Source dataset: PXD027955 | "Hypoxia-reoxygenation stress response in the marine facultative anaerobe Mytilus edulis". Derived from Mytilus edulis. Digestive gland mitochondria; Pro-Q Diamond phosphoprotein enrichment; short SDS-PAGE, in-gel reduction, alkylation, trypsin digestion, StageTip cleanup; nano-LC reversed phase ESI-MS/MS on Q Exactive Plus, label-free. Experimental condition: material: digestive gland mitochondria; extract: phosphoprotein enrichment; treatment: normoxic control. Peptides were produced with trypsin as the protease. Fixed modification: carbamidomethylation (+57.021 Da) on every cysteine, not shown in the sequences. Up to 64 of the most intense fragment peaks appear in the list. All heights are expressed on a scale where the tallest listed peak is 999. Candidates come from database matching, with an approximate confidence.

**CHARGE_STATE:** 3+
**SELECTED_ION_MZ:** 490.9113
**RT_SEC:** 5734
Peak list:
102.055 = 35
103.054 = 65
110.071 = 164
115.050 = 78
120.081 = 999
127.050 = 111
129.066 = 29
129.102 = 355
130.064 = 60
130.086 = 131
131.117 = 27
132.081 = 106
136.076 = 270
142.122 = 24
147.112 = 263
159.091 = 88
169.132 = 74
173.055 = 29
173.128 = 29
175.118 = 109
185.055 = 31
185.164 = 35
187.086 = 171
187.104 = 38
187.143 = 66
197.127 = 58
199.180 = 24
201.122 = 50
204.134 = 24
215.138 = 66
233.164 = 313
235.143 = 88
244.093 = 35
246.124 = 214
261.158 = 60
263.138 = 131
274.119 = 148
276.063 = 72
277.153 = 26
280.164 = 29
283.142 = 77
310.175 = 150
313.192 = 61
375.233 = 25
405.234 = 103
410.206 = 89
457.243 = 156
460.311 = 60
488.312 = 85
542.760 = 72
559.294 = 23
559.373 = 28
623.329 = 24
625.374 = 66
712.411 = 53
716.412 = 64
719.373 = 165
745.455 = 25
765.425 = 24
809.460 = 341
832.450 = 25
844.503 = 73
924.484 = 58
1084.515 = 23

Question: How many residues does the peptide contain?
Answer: Length: 12 residues.

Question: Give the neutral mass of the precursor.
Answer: 1469.712 Da, calculated as (m/z − 1.00728) × 3.

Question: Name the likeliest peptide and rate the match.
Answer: SWICDPSHILSR
Match probability: 0.99

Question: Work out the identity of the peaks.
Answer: y7 = 809.460 | a2 = 246.124 | imm. H = 110.071 | b2 = 274.119 | y1 = 175.118 | y7²⁺ = 405.234 | imm. W = 159.091 | y4 = 488.312 | y9²⁺ = 542.760 | y5 = 625.374 | y5²⁺ = 313.192 | y8 = 924.484 | y6 = 712.411 | y3 = 375.233 | y9 = 1084.515

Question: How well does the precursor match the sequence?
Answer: A theoretical m/z of 490.9101 puts the error at +2.4 ppm.